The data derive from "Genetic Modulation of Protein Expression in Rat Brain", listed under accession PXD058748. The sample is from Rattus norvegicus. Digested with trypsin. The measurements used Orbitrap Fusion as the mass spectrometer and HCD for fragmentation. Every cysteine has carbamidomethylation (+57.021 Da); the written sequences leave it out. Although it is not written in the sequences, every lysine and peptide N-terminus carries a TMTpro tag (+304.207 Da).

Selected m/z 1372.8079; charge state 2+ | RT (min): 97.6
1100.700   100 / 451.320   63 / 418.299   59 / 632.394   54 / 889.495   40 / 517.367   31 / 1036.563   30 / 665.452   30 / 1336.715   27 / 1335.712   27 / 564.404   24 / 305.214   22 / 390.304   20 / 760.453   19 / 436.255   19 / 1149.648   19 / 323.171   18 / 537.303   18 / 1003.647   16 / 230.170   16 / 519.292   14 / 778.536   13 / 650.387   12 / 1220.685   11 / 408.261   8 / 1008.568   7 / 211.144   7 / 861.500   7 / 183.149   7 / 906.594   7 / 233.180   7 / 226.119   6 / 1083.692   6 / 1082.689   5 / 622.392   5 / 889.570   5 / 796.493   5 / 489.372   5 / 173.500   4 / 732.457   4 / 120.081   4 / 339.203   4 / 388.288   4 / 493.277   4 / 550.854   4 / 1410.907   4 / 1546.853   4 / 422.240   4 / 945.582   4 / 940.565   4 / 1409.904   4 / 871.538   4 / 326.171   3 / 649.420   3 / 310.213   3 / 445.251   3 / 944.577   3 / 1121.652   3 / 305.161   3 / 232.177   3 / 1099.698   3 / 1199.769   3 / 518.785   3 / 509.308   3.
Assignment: LVDQEFLADPLVPPQLTIK - 99%
Mods: only the fixed ones | Molecular formula: C116[13C]14H212N24[15N]4O35 | Mass error: -0.3 ppm | Share of listed intensity explained: 88% | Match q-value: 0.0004 | Protein: NADH-ubiquinone oxidoreductase 75 kDa subunit, mitochondrial (Ndufs1, Q66HF1) | Taxon: Rattus norvegicus | Measured neutral mass: 2743.601 Da
Peak identities:
y_7 1100.700
y_1 451.320
b_1 418.299
b_3 632.394
b_5 889.495
b_2 517.367
b_6 1036.563
y_3 665.452
b_9 isotope 1336.715
b_9 1335.712
y_2 564.404
tag ion 305.214
a_1 390.304
b_4 760.453
internal PPQL 436.255
b_7 1149.648
internal PPQ 323.171
internal PPQLT 537.303
y_6 1003.647
y_4 778.536
internal PPQLTI 650.387
b_8 1220.685
a_6 1008.568
internal PL 211.144
a_5 861.500
internal PL-CO 183.149
y_5 906.594
internal PQ 226.119
y_7-H2O isotope 1083.692
y_7-H2O 1082.689
y_5-NH3 889.570
a_2 489.372
a_4 732.457
immonium F 120.081
internal PQL 339.203
y_10 isotope 1410.907
internal VPPQ 422.240
y_10 1409.904
internal DPL 326.171
internal PLV 310.213
a_7 1121.652
y_8 1199.769